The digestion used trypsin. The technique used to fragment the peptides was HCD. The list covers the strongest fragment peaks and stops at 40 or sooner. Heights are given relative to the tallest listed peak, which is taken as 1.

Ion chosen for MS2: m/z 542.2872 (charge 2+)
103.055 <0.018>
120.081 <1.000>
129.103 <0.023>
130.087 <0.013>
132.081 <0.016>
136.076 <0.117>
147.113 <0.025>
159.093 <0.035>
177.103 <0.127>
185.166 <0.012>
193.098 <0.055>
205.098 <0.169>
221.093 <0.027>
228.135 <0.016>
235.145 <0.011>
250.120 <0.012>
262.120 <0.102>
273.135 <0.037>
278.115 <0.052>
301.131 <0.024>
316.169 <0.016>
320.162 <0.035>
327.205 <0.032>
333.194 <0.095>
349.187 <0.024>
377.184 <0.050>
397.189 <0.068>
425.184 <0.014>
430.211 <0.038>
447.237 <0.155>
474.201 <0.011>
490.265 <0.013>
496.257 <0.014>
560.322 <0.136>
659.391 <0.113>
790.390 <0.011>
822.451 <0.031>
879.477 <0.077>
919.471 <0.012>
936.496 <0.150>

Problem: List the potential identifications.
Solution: FGGYVINWK, confident

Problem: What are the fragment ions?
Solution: imm F = 120.081 | y1-H2O = 129.103 | y1-NH3 = 130.087 | imm Y = 136.076 | y1 = 147.113 | imm W = 159.093 | a2 = 177.103 | internal GY-CO = 193.098 | b2 = 205.098 | internal GY = 221.093 | internal IN = 228.135 | b3 = 262.120 | internal NW-CO = 273.135 | internal GGY = 278.115 | internal NW = 301.131 | y2-NH3 = 316.169 | internal GYV = 320.162 | internal VIN = 327.205 | y2 = 333.194 | internal GGYV = 377.184 | a4 = 397.189 | b4 = 425.184 | y3-NH3 = 430.211 | y3 = 447.237 | internal YVIN = 490.265 | y4 = 560.322 | y5 = 659.391 | y6 = 822.451 | y7 = 879.477 | y8-NH3 = 919.471 | y8 = 936.496

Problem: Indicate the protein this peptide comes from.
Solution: Large ribosomal subunit protein mL41 (MRPL27, P36526), residues 67 to 75.

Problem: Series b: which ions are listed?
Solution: b2, b3 and b4.

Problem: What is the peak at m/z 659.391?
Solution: What appears at m/z 659.391 is y5, namely the last 5 residues (VINWK), charge 1+.